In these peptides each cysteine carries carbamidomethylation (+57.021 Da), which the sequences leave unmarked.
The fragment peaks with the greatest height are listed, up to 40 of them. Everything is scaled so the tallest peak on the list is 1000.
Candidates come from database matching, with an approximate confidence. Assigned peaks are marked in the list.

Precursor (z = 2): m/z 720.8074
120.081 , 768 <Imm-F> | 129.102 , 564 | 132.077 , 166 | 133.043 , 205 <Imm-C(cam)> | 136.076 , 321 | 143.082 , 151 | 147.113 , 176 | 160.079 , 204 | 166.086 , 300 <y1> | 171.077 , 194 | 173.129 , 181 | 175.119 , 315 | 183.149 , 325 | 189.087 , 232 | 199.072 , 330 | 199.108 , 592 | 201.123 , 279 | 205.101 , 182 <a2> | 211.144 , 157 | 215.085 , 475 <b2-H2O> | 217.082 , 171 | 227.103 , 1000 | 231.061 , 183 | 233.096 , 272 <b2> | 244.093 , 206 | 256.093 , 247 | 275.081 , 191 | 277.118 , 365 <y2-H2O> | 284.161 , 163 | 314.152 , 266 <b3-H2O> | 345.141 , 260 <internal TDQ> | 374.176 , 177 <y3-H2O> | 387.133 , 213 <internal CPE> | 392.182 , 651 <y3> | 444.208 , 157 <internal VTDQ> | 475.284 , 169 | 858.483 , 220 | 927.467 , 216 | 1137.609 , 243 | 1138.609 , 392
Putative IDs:
* MTVTDQVNCPEF [strong, 90%]
Mods: only the fixed ones; Mass error: -4.1 ppm; Share of listed intensity explained: 36%

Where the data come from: Proteins were proteolysed with trypsin. Recorded on Q Exactive.